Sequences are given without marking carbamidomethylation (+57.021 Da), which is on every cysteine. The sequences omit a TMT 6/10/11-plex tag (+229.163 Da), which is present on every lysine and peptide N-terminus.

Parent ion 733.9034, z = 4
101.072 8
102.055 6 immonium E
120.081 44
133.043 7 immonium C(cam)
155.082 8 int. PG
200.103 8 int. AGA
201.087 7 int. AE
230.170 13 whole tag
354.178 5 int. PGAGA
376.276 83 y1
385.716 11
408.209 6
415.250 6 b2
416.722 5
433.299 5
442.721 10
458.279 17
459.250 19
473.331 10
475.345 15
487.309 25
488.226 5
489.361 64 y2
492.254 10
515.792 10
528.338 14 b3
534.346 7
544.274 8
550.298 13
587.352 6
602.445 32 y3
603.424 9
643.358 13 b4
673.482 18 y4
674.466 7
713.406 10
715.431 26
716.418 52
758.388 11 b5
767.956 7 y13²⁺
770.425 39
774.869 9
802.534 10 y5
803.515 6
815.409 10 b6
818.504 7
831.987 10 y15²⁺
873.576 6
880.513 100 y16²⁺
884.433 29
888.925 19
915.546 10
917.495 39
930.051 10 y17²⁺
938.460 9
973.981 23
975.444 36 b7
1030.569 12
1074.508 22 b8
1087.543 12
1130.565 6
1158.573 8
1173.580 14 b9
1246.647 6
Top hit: NAIDDGCVVPGAGAVEVALAEALIK with a sodium ion in place of a proton (+21.982 Da) (unlocalised)
Chance of being right: 90%
Protein: T-complex protein 1 subunit zeta (Cct6a, F7ELS2) | Organism: Rattus norvegicus

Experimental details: Species of origin: Rattus norvegicus. Conditions of this sample: material: adenohypophysis; multiplexed conditions: negative control and GnRH (gonadorelin) treated. Cleavage enzyme: trypsin. Spectra were recorded on Q Exactive HF using HCD fragmentation.